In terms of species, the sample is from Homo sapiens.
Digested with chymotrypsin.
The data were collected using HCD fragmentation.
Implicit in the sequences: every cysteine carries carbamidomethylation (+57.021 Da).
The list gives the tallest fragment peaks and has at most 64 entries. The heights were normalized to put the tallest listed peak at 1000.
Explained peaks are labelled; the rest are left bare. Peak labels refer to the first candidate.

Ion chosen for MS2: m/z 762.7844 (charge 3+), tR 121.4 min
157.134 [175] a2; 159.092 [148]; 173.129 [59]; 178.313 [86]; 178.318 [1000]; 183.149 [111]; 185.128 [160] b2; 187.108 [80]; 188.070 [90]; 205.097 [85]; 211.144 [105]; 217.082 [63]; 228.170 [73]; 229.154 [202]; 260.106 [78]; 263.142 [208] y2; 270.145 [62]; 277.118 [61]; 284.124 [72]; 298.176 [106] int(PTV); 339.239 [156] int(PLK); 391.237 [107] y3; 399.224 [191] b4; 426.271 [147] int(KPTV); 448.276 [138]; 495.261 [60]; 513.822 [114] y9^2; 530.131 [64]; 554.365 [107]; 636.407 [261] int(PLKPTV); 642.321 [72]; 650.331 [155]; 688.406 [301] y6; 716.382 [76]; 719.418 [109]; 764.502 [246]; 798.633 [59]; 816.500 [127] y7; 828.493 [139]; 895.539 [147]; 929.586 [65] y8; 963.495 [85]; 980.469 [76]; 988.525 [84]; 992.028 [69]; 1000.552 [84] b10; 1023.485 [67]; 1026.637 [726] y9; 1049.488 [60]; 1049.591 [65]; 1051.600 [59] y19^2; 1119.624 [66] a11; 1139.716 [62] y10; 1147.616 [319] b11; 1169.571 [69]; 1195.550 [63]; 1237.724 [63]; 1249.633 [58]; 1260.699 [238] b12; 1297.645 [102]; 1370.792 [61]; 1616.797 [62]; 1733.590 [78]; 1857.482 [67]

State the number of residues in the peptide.
It contains 21 residues.

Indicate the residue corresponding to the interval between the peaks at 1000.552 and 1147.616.
Delta = 147.064; match: phenylalanine (F) (residue mass 147.068).

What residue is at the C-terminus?
Leucine or isoleucine (L/I)

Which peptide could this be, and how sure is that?
AIVDVKMVSGFIPLKPTVKML
Estimated confidence: 0.99
Other contenders: nothing close

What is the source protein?
Alpha-2-macroglobulin (A2M, P01023), residues 1379 to 1399; the same sequence is also encoded elsewhere (other genes: 1).

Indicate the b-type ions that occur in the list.
b2, b4, b10, b11 and b12.